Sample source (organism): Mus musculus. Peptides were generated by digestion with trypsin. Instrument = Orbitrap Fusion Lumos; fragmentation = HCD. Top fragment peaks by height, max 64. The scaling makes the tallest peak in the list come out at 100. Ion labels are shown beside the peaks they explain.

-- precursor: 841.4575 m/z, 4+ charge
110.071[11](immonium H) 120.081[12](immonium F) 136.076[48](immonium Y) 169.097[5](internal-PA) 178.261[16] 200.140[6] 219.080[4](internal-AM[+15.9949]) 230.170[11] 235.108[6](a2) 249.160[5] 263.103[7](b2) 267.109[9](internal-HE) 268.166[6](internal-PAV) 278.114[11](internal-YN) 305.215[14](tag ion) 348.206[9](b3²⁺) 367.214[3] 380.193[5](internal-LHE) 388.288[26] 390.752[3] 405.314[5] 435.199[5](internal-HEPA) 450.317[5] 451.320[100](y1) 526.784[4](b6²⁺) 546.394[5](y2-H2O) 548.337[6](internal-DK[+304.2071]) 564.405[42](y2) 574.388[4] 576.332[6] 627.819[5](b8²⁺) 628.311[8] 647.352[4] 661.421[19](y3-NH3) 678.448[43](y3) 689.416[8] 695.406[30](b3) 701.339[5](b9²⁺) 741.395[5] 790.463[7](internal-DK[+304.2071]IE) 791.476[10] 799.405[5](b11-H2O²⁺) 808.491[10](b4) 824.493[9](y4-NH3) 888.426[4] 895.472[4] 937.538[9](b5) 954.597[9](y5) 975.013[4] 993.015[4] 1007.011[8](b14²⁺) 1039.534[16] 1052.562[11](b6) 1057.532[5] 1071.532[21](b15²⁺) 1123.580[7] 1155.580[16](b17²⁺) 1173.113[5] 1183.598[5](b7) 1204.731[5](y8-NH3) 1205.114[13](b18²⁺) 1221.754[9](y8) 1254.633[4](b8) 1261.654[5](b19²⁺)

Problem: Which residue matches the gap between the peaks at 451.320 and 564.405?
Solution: That is a gap of 113.085, so it matches leucine or isoleucine (L/I) (residue mass 113.084).

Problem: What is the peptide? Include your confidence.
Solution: {"FDK[+304.2071]IEDMAM[+15.9949]LTFLHEPAVLYNLK[+304.2071]": "95%"}